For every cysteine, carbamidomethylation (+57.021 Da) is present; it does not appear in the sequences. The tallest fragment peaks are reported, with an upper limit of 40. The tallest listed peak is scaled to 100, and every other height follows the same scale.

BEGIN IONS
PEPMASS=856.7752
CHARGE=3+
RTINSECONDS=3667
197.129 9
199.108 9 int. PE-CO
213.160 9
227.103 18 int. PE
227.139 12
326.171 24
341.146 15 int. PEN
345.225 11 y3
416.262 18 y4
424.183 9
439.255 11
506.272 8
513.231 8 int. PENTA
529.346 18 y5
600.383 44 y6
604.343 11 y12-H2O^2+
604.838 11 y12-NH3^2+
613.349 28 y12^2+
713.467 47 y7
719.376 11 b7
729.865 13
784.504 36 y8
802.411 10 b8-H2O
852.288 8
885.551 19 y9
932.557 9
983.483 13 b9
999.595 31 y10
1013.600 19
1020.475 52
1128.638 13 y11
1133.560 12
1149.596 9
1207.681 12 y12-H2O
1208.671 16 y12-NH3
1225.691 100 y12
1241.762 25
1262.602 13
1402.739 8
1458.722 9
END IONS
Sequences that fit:
1. LGSSQFVTYMGTAPENTAIAIAGLR [99%]
Monoisotopic mass: 2567.3054 Da
Error: -0.6 ppm
Bond coverage: 12 of 24
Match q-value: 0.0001
From protein: Processing protease (sll2009, P73669)
Taxon: Synechocystis sp.
Precursor neutral mass: 2567.304 Da

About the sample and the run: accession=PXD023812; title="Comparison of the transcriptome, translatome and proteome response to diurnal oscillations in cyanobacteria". Organism: Synechocystis sp. PCC 6803 substr. GT-I. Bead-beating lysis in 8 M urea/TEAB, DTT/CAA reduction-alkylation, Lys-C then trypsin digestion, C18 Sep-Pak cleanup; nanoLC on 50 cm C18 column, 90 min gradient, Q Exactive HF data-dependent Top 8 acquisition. Sample details: strain: PCC 6803 substrain GT-I; material: cells; medium: BG-11; setting: turbidostat photobioreactor, artificial day-night light regime, 7% CO2. The enzyme used for digestion was trypsin. Setup: Q Exactive HF, HCD.